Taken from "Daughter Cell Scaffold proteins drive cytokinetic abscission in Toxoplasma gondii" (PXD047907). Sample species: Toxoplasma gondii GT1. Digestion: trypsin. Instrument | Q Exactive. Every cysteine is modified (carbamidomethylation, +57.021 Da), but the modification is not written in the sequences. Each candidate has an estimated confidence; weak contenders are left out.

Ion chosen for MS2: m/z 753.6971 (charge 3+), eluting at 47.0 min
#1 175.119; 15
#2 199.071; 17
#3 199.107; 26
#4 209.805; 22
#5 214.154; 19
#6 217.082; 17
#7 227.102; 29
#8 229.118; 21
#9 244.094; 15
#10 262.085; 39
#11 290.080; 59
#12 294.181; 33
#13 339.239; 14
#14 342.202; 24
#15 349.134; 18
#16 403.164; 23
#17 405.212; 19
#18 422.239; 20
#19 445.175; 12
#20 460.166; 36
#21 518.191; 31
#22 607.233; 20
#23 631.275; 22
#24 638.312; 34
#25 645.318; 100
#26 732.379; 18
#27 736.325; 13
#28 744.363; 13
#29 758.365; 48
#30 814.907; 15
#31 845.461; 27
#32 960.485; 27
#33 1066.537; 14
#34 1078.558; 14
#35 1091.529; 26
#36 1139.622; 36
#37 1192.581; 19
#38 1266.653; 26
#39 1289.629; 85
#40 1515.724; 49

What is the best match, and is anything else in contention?
CELDLLPEPTMDLNEWKR
Assignment confidence: 99%

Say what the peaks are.
y1 +R = 175.119, y5 = 732.379, y6 +L = 845.461, y7 +D = 960.485, y8 +M = 1091.529, y9 +T = 1192.581, y10 +P = 1289.629, y10²⁺ = 645.318, y12 +PE = 1515.724, y12²⁺ = 758.365, y13²⁺ +L = 814.907, b2 +CE = 290.080, b3 +L = 403.164, b4 +D = 518.191, b5 +L = 631.275, b6 +L = 744.363, a2 = 262.085, internal PT = 199.107, internal PE = 227.102, internal LD = 229.118, internal NE = 244.094, internal LDL = 342.202, internal PTMD = 445.175

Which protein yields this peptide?
Putative elongation factor 1-gamma (TGGT1_300140, A0A125YG44), residues 236 to 253.

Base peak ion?
m/z 645.318 is y10²⁺: the last 10 residues (PTMDLNEWKR), charge 2+.

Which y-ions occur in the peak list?
y1, y5, y6, y7, y8, y9, y10, y12 and y13.

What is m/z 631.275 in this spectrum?
The ion at m/z 631.275 is b5, corresponding to the first 5 residues (CELDL), charge 1+.